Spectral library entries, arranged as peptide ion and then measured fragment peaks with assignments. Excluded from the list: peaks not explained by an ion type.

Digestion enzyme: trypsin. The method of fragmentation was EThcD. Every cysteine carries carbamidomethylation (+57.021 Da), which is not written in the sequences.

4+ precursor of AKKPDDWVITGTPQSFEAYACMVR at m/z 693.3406
1307.124 ; intensité 100 <c23++>
1112.056 ; intensité 91 <c20++>
557.340 ; intensité 62 <c5>
657.997 ; intensité 62 <b18+++>
634.319 ; intensité 45 <b17+++>
1108.005 ; intensité 45 <z19++>
799.358 ; intensité 43 <y6>
736.031 ; intensité 43 <b20+++>
866.078 ; intensité 43 <b23+++>
565.258 ; intensité 41 <y4>
636.295 ; intensité 41 <y5>
712.352 ; intensité 34 <b19+++>
175.119 ; intensité 33 <y1>
1278.092 ; intensité 33 <z22++>
1076.537 ; intensité 32 <c19++>
870.395 ; intensité 31 <y7>
614.837 ; intensité 31 <c11++>
833.389 ; intensité 31 <b22+++ M+1>
858.445 ; intensité 27 <c7>
1228.667 ; intensité 23 <c11>
986.493 ; intensité 22 <b18++>
777.916 ; intensité 21 <c14++>
689.338 ; intensité 21 <parent-NH3++++ M+1>
959.486 ; intensité 21 <c17++>
689.086 ; intensité 21 <parent-NH3++++>
672.366 ; intensité 20 <c6>
274.187 ; intensité 19 <y2>
688.836 ; intensité 19 <parent-H2O++++>
957.451 ; intensité 17 <z17++>
833.056 ; intensité 17 <b22+++>
1070.597 ; intensité 17 <c9>
950.974 ; intensité 16 <b17++>
894.966 ; intensité 16 <c16++>
821.432 ; intensité 15 <c15++>
1544.676 ; intensité 13 <z13+H>
772.342 ; intensité 13 <z13++>
854.376 ; intensité 13 <z7>
995.007 ; intensité 13 <c18++>
999.436 ; intensité 12 <y8>
400.183 ; intensité 11 <y6++>
1130.487 ; intensité 11 <z9>
435.701 ; intensité 11 <y7++>
1543.673 ; intensité 11 <z13>
620.276 ; intensité 11 <z5>
851.375 ; intensité 11 <z15++>
Estimated confidence: 0.99